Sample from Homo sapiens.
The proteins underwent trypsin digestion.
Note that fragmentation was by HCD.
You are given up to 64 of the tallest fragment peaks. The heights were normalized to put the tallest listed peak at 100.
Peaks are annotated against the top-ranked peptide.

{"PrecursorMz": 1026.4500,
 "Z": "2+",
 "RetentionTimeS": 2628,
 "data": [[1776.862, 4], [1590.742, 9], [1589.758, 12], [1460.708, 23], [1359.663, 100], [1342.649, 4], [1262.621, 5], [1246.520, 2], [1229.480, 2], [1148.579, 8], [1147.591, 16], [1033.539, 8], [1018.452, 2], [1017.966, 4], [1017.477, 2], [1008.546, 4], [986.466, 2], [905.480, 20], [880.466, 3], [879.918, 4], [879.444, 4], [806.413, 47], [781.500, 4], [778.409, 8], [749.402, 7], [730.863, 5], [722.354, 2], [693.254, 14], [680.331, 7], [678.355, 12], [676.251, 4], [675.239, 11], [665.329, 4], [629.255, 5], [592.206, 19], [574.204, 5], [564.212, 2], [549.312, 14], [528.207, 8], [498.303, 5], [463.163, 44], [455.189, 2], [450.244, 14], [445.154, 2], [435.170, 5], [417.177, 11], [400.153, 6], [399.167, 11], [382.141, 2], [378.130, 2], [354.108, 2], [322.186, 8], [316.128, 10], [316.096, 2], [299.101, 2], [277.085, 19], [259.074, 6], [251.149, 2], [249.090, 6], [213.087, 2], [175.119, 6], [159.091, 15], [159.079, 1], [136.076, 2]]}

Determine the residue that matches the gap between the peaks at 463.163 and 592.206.
Here the gap is 129.043, a match for glutamate (E) with its residue mass of 129.043.

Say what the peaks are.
{"y1 +R": 175.119, "y2 +F": 322.186, "y3 +Q": 450.244, "y4 +V": 549.312, "y5 +E": 678.355, "y7 +GA": 806.413, "y8 +V": 905.480, "y9 +Q": 1033.539, "y10 +N": 1147.591, "y12 +PD": 1359.663, "y12++": 680.331, "y13 +T": 1460.708, "y13++": 730.863, "y14 +E": 1589.758, "b2 +M[Oxidation]E": 277.085, "b3 +W": 463.163, "b4 +E": 592.206, "b5 +T": 693.254, "b2-CH4SO": 213.087, "b2-H2O": 259.074, "b3-CH4SO": 399.167, "b3-H2O": 445.154, "b4-CH4SO": 528.207, "b5-CH4SO": 629.255, "b5-H2O": 675.239, "b10-NH3": 1229.480, "a2": 249.090, "a3": 435.170, "a4": 564.212, "int. EW": 316.128, "int. WET": 417.177, "int. PDNQ": 455.189, "imm W": 159.091}

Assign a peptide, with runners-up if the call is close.
* M[Oxidation]EWETPDNQVGAEVQFR | 0.90

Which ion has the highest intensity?
m/z 1359.663: y12, the last 12 residues (PDNQVGAEVQFR), charge 1+.

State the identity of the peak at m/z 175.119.
mz=175.119; ion=y1; description=the last residue (R), charge 1+